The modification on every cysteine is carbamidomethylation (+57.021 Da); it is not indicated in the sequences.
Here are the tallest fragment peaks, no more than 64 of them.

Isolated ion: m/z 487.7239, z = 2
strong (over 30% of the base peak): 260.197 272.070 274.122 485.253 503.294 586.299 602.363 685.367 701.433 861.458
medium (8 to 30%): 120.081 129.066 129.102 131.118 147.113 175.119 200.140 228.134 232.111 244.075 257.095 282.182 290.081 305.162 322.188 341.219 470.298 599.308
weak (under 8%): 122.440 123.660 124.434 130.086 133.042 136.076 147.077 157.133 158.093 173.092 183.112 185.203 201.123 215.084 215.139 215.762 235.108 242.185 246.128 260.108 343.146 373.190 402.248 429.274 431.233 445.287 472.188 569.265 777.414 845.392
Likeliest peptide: ECVTYFR (secure)
Elemental formula: C43H63N11O13S; Precursor mass error: +0.5 ppm; Cleavages seen: 6 of 6; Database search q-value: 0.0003; Precursor neutral mass: 973.433 Da; Order not shown by the fragments: none
Fragment ions: 175.119 [y1+] | 322.188 [y2+] | 485.253 [y3+] | 586.299 [y4+] | 685.367 [y5+] | 845.392 [y6+] | 290.081 [b2+] | 158.093 [y1-NH3+] | 305.162 [y2-NH3+] | 272.070 [b2-H2O+] | 472.188 [b4-H2O+] | 120.081 [imm F] | 133.042 [imm C(cam)] | 136.076 [imm Y]

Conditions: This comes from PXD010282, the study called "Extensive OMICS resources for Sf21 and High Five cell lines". The study covers Spodoptera frugiperda and Trichoplusia ni. Experimental condition: strain: High Five; material: cells; extract: tryptic peptides, high pH reversed-phase prefractionated; method: MaxQuant Andromeda peak list, HCD FTMS. Digested with trypsin. Fragments with a clear isotope pattern were recalculated as singly charged ions.